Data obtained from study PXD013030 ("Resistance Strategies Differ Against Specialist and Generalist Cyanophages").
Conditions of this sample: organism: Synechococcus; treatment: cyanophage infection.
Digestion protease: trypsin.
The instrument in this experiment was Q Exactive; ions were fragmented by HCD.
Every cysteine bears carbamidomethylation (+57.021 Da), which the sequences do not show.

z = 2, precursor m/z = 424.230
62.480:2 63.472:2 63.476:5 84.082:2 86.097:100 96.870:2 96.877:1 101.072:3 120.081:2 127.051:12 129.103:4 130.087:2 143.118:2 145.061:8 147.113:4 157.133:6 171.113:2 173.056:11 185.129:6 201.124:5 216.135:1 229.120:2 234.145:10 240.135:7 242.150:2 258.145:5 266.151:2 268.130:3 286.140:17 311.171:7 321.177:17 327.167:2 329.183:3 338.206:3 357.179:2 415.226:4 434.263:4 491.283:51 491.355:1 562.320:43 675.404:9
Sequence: GDLAGISSK
Certainty: near certain, 99%
Molecular formula: C35H62N10O14
Backbone bonds with an ion: 7 of 8
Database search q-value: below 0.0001
Precursor neutral mass: 846.445 Da
Peak assignments: 84.082 = imm(K-NH3), 86.097 = imm(L/I), 129.103 = y1-H2O, 130.087 = y1-NH3, 143.118 = internal GI-CO, 145.061 = a2, 147.113 = y1, 157.133 = internal LA-CO, 171.113 = internal GI, 173.056 = b2, 185.129 = internal LA, 201.124 = internal IS, 216.135 = y2-H2O, 229.120 = internal DL, 234.145 = y2, 242.150 = internal LAG, 258.145 = a3, 268.130 = b3-H2O, 286.140 = b3, 321.177 = y3, 329.183 = a4, 338.206 = y7++, 357.179 = b4, 415.226 = p-H2O++, 434.263 = y4, 491.283 = y5, 562.320 = y6, 675.404 = y7